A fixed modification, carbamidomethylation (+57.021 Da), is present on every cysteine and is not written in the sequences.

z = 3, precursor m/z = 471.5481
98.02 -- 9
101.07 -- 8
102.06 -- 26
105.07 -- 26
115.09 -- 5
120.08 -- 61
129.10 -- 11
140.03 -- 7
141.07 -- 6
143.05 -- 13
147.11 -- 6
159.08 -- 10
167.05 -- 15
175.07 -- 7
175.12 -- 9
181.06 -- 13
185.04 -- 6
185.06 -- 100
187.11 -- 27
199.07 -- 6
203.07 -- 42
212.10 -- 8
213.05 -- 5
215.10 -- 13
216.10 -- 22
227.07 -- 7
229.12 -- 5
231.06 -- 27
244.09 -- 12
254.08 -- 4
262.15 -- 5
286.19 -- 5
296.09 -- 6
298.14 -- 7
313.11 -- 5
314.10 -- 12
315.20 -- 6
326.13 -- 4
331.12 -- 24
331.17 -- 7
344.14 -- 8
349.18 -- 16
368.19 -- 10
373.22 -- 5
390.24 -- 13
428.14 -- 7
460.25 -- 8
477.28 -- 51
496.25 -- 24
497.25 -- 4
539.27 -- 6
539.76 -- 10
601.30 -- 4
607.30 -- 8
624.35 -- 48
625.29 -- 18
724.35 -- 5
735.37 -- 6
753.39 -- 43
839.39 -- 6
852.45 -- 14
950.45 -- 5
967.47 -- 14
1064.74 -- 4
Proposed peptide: DDSQDVEFSSRK
Probability: 99%
Intensity explained: 58%
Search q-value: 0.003
Termini: one end was not made by the enzyme
Order not shown by the fragments: S3-D5, S10-R11
Marked peaks:
101.07: Imm-Q
102.06: Imm-E
120.08: Imm-F
129.10: y1-H2O
147.11: y1
175.07: int. SS
187.11: int. DV-CO
203.07: a2
213.05: b2-H2O
215.10: int. DV
216.10: int. SQ
229.12: int. VE
231.06: b2
244.09: int. QD
286.19: y2-NH3
313.11: int. DSQ-H2O
326.13: int. DVE-H2O
331.12: int. DSQ
344.14: int. DVE
368.19: y6-H2O^2
373.22: y3-NH3
390.24: y3
428.14: b4-H2O
460.25: y4-NH3
477.28: y4
539.27: y9-H2O^2
539.76: y9-NH3^2
624.35: y5
735.37: y6-H2O
753.39: y6
852.45: y7

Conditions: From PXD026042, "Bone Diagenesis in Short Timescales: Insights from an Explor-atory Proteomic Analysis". The sample under study is from Rattus rattus. Sample conditions: material: limb bone; extract: acid-insoluble guanidine hydrochloride extract. The peptides result from digestion with trypsin. The instrument used was Q Exactive HF.